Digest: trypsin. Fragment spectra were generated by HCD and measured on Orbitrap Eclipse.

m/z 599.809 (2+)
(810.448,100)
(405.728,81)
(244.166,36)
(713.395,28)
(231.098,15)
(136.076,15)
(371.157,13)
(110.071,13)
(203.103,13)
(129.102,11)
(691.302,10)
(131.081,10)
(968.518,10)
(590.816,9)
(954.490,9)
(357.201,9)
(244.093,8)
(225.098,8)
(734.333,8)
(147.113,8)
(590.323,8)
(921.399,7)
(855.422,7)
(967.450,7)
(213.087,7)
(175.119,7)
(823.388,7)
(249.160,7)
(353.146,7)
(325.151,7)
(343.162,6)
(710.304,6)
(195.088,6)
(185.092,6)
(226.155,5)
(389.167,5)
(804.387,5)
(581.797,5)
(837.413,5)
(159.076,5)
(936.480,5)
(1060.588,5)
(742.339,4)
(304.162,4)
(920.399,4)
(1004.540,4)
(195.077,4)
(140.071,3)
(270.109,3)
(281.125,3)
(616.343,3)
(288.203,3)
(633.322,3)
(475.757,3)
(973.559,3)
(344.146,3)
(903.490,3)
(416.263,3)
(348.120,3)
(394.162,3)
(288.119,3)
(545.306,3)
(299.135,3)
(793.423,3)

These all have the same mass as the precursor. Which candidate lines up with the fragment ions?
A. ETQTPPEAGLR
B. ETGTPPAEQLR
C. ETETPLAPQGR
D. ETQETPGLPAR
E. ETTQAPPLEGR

B; ETGTPPAEQLR.

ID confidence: secure
Interpreted peaks: 810.448 (y7); 405.728 (y7²⁺); 713.395 (y6); 231.098 (b2); 371.157 (b4-H2O); 203.103 (a2); 131.081 (int TG-CO); 968.518 (y9); 357.201 (y6²⁺); 213.087 (b2-H2O); 175.119 (y1); 389.167 (b4); 159.076 (int TG); 270.109 (b3-H2O); 616.343 (y5); 288.203 (y2); 475.757 (y9-H2O²⁺); 416.263 (y3); 288.119 (b3); 545.306 (y4); 793.423 (y7-NH3)
Probable second peptide in the scan: TEYLSNADER, 2+, precursor 599.27. Ions: 304.162 (y2); 394.162 (b3); 691.302 (y6); 804.387 (y7); 967.450 (y8)